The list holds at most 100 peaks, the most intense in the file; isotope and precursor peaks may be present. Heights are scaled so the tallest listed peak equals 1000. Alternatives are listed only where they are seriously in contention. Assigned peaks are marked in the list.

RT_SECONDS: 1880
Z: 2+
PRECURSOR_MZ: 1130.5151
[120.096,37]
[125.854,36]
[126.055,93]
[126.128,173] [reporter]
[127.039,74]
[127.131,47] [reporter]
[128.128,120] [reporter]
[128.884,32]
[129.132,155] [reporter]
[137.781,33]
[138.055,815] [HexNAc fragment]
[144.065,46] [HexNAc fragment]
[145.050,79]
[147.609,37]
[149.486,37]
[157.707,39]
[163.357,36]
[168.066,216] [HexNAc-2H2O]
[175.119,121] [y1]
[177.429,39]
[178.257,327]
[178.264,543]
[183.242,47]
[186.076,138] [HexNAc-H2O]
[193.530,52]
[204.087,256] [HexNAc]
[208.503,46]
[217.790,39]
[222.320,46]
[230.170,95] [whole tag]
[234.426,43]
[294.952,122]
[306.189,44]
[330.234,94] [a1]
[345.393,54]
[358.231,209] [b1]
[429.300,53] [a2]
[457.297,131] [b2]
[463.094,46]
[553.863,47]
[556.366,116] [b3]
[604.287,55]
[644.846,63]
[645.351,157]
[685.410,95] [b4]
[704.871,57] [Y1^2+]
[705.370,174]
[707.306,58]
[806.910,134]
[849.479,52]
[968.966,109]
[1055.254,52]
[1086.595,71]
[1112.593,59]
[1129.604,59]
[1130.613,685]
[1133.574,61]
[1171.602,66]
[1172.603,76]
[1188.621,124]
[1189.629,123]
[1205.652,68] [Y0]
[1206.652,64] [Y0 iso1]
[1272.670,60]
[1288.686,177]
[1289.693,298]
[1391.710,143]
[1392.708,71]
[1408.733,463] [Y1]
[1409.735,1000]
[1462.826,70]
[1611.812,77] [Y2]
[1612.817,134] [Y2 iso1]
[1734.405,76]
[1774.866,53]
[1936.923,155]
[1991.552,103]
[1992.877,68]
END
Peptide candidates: {"[+229.1629]-QVVEN[+1054.3700]MTR": 0.90}
Modified residues: a TMT 6/10/11-plex tag on the N-terminus and an N-glycan of composition HexNAc2Hex4 on N5
Molecular formula: C87[13C]4H155N16[15N]O46S
Calculated monoisotopic mass: 2259.0137 Da
Bonds covered: 5 of 7

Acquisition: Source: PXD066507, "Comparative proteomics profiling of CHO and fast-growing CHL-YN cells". Source organism: Cricetulus griseus. Sample conditions: tmt channels: CHO-K1-IgG cells, CHL-YN-IgG cells, lung tissue (triplicates); fraction: 23. Cleaved with trypsin. Acquisition details: instrument Orbitrap Fusion Lumos, fragmentation HCD.